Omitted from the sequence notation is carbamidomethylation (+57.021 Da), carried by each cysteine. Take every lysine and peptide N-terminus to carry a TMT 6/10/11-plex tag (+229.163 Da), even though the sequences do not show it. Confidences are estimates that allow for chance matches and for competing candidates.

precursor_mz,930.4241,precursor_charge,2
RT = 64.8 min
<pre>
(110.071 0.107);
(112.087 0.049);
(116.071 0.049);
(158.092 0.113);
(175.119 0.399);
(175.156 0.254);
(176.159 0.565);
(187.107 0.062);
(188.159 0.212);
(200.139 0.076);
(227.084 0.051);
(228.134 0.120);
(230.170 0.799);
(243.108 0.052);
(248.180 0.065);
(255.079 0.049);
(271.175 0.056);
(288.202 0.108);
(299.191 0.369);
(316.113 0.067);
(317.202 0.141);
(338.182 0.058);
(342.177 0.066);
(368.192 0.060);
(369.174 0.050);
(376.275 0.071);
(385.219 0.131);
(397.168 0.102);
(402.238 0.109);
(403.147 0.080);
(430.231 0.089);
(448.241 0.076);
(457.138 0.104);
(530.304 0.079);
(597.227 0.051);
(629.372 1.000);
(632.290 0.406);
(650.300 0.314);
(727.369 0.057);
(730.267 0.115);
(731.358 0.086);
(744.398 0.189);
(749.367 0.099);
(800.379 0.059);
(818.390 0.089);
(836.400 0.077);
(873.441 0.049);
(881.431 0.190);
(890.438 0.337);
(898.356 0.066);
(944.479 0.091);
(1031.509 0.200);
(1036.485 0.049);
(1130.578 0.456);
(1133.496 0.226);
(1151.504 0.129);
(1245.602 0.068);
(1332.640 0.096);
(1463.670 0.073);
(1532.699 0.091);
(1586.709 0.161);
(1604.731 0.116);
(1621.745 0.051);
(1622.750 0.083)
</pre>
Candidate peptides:
  S(ph)MSDVSAEDVQNLR | 95%
Modifications: phosphorylation on S1
Chemical formula: C69[13C]4H124N20[15N]O31PS
Precursor error: +0.1 ppm
Explained intensity: 61%
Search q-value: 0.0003
Source protein: LIM domain only protein 7 (LMO7, Q8WWI1)
Residues: 704-717
Species: Homo sapiens
Observed mass: 1858.834 Da
Order not fixed by the main ion series: Q11-N12
Annotated peaks:
<pre>
(110.071 0.107) [?];
(112.087 0.049) [imm. R-NH3];
(116.071 0.049) [?];
(158.092 0.113) [y1-NH3+];
(175.119 0.399) [y1+];
(175.156 0.254) [?];
(176.159 0.565) [?];
(187.107 0.062) [VS internal];
(188.159 0.212) [?];
(200.139 0.076) [VQ-CO internal];
(227.084 0.051) [?];
(228.134 0.120) [VQ internal];
(230.170 0.799) [intact tag];
(243.108 0.052) [QN internal];
(248.180 0.065) [?];
(255.079 0.049) [?];
(271.175 0.056) [y2-NH3+];
(288.202 0.108) [y2+];
(299.191 0.369) [?];
(316.113 0.067) [AED internal];
(317.202 0.141) [?];
(338.182 0.058) [?];
(342.177 0.066) [VQN internal];
(368.192 0.060) [?];
(369.174 0.050) [a1+];
(376.275 0.071) [?];
(385.219 0.131) [y3-NH3+];
(397.168 0.102) [b1+];
(402.238 0.109) [?];
(403.147 0.080) [SAED internal];
(430.231 0.089) [b2-H3PO4+];
(448.241 0.076) [?];
(457.138 0.104) [?];
(530.304 0.079) [y4+];
(597.227 0.051) [b3-H2O+];
(629.372 1.000) [y5+];
(632.290 0.406) [b4-H3PO4+];
(650.300 0.314) [?];
(727.369 0.057) [y6-NH3+];
(730.267 0.115) [b4+];
(731.358 0.086) [b5-H3PO4+];
(744.398 0.189) [y6+];
(749.367 0.099) [?];
(800.379 0.059) [?];
(818.390 0.089) [b6-H3PO4+];
(836.400 0.077) [?];
(873.441 0.049) [y7+];
(881.431 0.190) [precursor-H3PO4++];
(890.438 0.337) [?];
(898.356 0.066) [b6-H2O+];
(944.479 0.091) [y8+];
(1031.509 0.200) [y9+];
(1036.485 0.049) [?];
(1130.578 0.456) [y10+];
(1133.496 0.226) [b9-H3PO4+];
(1151.504 0.129) [?];
(1245.602 0.068) [y11+];
(1332.640 0.096) [y12+];
(1463.670 0.073) [y13+];
(1532.699 0.091) [?];
(1586.709 0.161) [?];
(1604.731 0.116) [?];
(1621.745 0.051) [?];
(1622.750 0.083) [?]
</pre>

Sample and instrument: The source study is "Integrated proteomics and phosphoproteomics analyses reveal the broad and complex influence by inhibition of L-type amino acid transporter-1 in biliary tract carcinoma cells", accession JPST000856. Sample source (organism): Homo sapiens. Sample details: strain: KKU-213; material: biliary tract cancer cells; extract: IMAC phosphopeptide enrichment. Proteins were cut into peptides with trypsin. Mass spectrometer used: Q Exactive.